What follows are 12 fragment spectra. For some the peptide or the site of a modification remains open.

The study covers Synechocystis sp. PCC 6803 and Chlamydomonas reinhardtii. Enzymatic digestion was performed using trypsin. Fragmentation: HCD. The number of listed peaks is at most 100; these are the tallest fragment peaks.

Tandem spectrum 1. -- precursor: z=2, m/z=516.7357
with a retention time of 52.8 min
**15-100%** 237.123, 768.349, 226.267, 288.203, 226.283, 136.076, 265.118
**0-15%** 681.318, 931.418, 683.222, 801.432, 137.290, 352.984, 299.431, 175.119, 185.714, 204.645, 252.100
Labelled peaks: y1 (175.119), y2 (288.203), y5 (681.318), y6 (768.349), y7 (931.418), b2 (265.118), a2 (237.123), imm Y (136.076)
Suggested sequence: TYSYDDLR (prob. 99%)
Formula: C45H65N11O17; Residues whose order the peaks leave open: Y4-D6

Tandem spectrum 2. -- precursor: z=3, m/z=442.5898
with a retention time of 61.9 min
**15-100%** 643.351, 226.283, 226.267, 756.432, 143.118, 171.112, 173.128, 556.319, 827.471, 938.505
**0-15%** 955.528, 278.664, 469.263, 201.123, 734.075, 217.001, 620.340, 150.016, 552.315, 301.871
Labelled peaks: y6 (556.319), y6 2+ (278.664), y7 (643.351), y8 (756.432), y10 (955.528), b2 (171.112), y10-NH3 (938.505), y10-H2O 2+ (469.263), b6-H2O (552.315), a2 (143.118), int. TV-CO (173.128), int. TV (201.123)
Suggested sequence: VATVQALSGT[-18.0106]GALR (prob. 35%)

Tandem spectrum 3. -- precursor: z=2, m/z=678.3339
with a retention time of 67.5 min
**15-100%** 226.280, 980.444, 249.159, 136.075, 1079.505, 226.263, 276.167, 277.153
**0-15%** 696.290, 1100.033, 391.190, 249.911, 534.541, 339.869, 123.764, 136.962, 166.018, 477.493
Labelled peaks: y2 (276.167), y3 (391.190), y5 (696.290), y8 (980.444), y9 (1079.505), b2 (277.153), a2 (249.159), imm Y (136.075)
Suggested sequence: LYVGNLSW[+31.9898]DTR (prob. 85%)
Formula: C60H90N16O20; Residues whose order the peaks leave open: L1-Y2, G4-L6, S7-W8, T10-R11

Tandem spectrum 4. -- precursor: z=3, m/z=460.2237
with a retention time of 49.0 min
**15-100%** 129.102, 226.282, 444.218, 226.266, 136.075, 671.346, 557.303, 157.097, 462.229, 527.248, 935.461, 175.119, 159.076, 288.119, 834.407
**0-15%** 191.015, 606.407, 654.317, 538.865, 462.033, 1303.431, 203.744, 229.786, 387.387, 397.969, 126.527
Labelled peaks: y1 (175.119), y4 (444.218), y5 (557.303), y6 (671.346), y7 (834.407), b2 (157.097), y6-NH3 (654.317), b6-H2O (527.248), a2 (129.102), int. TG (159.076), int. TGE (288.119), imm Y (136.075)
Suggested sequence: GVTGETYNIGT[-18.0106]ER (prob. 65%); else GVTGETYNIGTE[-18.0106]R (prob. 20%)

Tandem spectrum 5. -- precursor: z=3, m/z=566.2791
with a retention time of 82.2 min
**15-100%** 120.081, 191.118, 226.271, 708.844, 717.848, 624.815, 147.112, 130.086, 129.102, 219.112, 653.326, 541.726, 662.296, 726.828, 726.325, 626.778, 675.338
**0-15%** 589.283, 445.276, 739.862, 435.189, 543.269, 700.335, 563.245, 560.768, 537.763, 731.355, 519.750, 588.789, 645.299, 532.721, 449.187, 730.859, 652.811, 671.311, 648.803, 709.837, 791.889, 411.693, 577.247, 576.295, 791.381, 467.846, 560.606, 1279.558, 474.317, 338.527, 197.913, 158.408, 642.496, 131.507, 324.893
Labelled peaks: y1 (147.112), y4 (445.276), y10 2+ (519.750), y11 2+ (576.295), y12 2+ (624.815), y13 2+ (675.338), y14 2+ (739.862), b2 (219.112), y1-H2O (129.102), y1-NH3 (130.086), y14-H2O 2+ (730.859), a2 (191.118), precursor-NH3 3+ (560.606), imm F (120.081), y14-H2O 2+ 13C (731.355)
Suggested sequence: AFETPLAEANAVAQVK, carrying a calcium ion in place of two protons (+37.947 Da) at an undetermined site (prob. 40%)

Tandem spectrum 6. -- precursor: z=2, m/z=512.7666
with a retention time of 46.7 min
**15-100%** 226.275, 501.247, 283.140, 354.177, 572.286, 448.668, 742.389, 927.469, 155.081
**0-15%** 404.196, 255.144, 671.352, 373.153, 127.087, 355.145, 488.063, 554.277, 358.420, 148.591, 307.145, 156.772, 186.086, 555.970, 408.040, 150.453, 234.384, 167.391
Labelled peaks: y2 (307.145), y3 (404.196), y4 (501.247), y5 (572.286), y6 (671.352), y7 (742.389), y9 (927.469), b2 (155.081), b3 (283.140), b4 (354.177), a2 (127.087), a3 (255.144), int. GQ (186.086), int. PPC[+57.0215] (355.145)
Suggested sequence: PGQAVAPPC[+57.0215]K (prob. 99%)
Formula: C44H73N13O13S; Residues whose order the peaks leave open: C9-K10

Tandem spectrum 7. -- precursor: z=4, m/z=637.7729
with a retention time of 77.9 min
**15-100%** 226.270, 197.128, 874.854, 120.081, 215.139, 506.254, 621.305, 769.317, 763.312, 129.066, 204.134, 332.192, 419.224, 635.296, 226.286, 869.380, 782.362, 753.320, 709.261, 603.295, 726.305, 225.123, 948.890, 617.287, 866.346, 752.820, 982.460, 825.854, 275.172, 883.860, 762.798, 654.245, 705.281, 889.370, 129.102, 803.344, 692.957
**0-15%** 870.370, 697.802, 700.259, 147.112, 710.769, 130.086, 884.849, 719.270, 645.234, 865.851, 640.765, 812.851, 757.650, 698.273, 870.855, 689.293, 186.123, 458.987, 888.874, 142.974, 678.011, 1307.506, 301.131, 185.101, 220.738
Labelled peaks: none
Suggested sequence: unidentified

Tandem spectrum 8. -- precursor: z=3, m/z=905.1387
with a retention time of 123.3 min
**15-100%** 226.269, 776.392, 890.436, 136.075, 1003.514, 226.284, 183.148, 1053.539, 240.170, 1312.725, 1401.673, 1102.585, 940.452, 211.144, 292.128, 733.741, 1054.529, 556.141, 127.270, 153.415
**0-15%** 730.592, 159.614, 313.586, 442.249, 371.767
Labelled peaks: y6 (776.392), y7 (890.436), y8 (1003.514), y9 (1102.585), y11 (1312.725), b7 (940.452), b8 (1053.539), b11 (1401.673), int. PI-CO (183.148), int. PI (211.144), int. QY (292.128), imm Y (136.075)
Suggested sequence: FPQYLQYLYQGPIVLNPW[+3.9949]DQVK (prob. 35%)

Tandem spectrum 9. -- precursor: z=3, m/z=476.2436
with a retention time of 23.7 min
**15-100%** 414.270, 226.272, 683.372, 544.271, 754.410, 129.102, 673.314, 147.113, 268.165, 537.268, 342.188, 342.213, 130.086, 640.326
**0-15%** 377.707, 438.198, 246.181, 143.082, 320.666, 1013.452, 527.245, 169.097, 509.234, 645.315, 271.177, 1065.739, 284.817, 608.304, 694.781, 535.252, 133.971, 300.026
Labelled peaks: y1 (147.113), y2 (246.181), y4 (414.270), y7 (683.372), y7 2+ (342.188), y8 (754.410), y8 2+ (377.707), b3 (271.177), b4 (342.213), b6 (544.271), b7 (673.314), b11 (1013.452), y1-H2O (129.102), y1-NH3 (130.086), b6-NH3 (527.245), a7 (645.315), int. AA (143.082), int. PA (169.097), int. PAV (268.165)
Suggested sequence: KAAASDEAAT[-18.0106]DPAVK (prob. 60%); else KAAASDEAATD[-18.0106]PAVK (prob. 30%)

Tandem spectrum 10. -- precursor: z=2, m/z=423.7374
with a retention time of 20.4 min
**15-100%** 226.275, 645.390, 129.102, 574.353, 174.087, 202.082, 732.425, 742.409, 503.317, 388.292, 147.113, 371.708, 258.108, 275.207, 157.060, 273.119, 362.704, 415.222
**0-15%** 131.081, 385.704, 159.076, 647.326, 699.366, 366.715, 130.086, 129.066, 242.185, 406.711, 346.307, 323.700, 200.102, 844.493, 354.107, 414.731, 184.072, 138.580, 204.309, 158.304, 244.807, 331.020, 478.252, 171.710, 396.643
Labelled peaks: y1 (147.113), y2 (275.207), y3 (388.292), y4 (503.317), y5 (574.353), y6 (645.390), y7 (732.425), y7 2+ (366.715), b2 (202.082), b3 (273.119), y1-H2O (129.102), y1-NH3 (130.086), b2-H2O (184.072), a2 (174.087), precursor-H2O 2+ (414.731), precursor-NH3 2+ (415.222), int. SA-CO (131.081), int. SA (159.076), int. LK (242.185), int. AAD (258.108)
Suggested sequence: NSAADLKK (prob. 99%)
Formula: C35H63N11O13; Residues whose order the peaks leave open: none

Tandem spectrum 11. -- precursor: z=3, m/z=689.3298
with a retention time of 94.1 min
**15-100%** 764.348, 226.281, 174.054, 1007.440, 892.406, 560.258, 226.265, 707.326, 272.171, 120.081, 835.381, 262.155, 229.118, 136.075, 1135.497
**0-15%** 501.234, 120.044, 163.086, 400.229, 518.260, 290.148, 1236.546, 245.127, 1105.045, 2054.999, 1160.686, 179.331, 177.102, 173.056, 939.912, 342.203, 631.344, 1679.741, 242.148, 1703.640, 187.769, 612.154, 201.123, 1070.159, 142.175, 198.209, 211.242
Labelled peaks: y2 (272.171), y3 (400.229), y4 (560.258), y5 (707.326), y6 (764.348), y7 (835.381), y8 (892.406), y9 (1007.440), y10 (1135.497), y11 (1236.546), b2 (290.148), b4 (518.260), b5 (631.344), a1 (163.086), a2 (262.155), int. DG (173.056), int. DL-CO (201.123), int. DL (229.118), int. IQ (242.148), int. DLI (342.203), imm F (120.081)
Suggested sequence: W[+3.9949]VDLIQATQDGAGFC[+57.0215]QPR (prob. 90%)
Formula: C89H136N26O29S; Residues whose order the peaks leave open: W1-V2, D3-L4, Q6-A7, P17-R18

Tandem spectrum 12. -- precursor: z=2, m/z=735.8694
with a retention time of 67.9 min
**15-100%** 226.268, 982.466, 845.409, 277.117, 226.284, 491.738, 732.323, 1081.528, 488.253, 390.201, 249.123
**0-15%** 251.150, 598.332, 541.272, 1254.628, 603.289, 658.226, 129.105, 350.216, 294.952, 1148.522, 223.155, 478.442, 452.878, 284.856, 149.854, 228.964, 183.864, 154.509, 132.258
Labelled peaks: y5 (488.253), y6 (603.289), y7 (732.323), y8 (845.409), y9 (982.466), y9 2+ (491.738), y10 (1081.528), y10 2+ (541.272), b2 (277.117), b3 (390.201), a2 (249.123), int. HI-CO (223.155), int. HI (251.150), int. IVH (350.216)
Suggested sequence: FEIVHIEDAAGNR (prob. 99%)
Formula: C64H99N19O21; Residues whose order the peaks leave open: F1-E2, A9-R13